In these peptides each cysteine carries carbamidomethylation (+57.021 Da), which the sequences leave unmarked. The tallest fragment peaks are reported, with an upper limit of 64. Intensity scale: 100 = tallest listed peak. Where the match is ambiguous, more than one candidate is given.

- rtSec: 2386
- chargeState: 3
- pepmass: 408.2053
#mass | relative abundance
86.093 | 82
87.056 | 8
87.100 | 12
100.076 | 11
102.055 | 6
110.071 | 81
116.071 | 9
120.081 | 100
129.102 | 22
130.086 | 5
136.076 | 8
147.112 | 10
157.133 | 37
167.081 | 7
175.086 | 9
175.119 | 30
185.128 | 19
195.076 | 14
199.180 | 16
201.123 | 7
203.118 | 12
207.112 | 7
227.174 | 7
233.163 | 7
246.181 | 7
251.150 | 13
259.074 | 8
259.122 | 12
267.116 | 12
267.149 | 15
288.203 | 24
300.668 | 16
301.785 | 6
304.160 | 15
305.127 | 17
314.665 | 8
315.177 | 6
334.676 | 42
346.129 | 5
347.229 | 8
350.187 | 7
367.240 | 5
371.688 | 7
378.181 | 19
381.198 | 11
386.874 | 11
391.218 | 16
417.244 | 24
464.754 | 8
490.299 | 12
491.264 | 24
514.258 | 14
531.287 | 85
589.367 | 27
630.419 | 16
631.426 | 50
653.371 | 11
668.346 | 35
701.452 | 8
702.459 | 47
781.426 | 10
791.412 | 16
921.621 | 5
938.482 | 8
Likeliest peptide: M(+15.99)FFLHNLER - secure, 99%
PTMs: oxidation on M1
Formula: C56H83N15O14S
Calculated mass: 1221.5965 Da
Bond coverage: 7 of 8
From protein: DNA-directed RNA polymerase subunit (SMACR_04320, A0A8S9A1U9)
Organism: Sordaria macrospora
Order not shown by the fragments: M1-F2
Ion assignments:
120.08	immonium F
531.29	y4
110.07	immonium H
334.68	y5^2
668.35	y5
175.12	y1
417.24	y3
491.26	b4-CH4SO
378.18	b3-CH4SO
391.22	y6^2
304.16	y2
514.26	y4-NH3
267.12	a2
386.87	precursor-CH4SO^3
781.43	y6
87.06	immonium N
464.75	y7^2
102.06	immonium E

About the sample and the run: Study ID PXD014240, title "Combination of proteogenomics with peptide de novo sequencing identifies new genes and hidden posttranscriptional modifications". The biological source of the sample is Sordaria macrospora. Sample conditions: strain: R19027 (wild type); genotype: wild type; genome: PRJNA391581; material: mycelium; time: 7 days; medium: BMM liquid medium; method: trypsin digestion, pH 8. Digested with trypsin.